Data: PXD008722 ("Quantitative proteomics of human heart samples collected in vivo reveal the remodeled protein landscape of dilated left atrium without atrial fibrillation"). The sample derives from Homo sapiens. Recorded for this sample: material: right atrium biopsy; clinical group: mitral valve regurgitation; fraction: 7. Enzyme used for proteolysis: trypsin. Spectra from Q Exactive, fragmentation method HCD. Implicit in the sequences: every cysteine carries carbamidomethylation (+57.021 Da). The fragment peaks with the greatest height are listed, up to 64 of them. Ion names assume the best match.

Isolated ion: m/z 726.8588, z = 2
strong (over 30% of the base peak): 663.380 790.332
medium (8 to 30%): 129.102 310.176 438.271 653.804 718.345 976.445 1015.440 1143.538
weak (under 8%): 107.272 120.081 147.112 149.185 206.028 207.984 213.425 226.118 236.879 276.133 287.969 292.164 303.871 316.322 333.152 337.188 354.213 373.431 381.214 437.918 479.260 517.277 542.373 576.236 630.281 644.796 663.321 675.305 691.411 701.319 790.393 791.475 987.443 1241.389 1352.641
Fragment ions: 129.10 y1-H2O+; 147.11 y1+; 226.12 internal-PQ; 292.16 y2-H2O+; 310.18 y2+; 354.21 internal-PQK; 438.27 y3+; 517.28 internal-PQKY; 576.24 b4+; 644.80 b10-H2O++; 653.80 b10++; 663.38 y5+; 675.31 b5+; 718.35 prec-NH3++; 790.33 b6+; 987.44 a8+; 1015.44 b8+; 1143.54 b9+
Match: CRMQVDPQKYK
Confidence in the match: near certain, 99%
Other contenders: -
PTMs: only the fixed ones
Elemental formula: C61H101N19O18S2
Calculated monoisotopic mass: 1451.7013 Da
Bond coverage: 6 of 10
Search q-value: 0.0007
From protein: Solute carrier family 25 member 3 (SLC25A3, Q00325)
Location: 91-101
Species: Homo sapiens
Neutral mass: 1451.703 Da
Order not fixed by the main ion series: C1-Q4, P7-Q8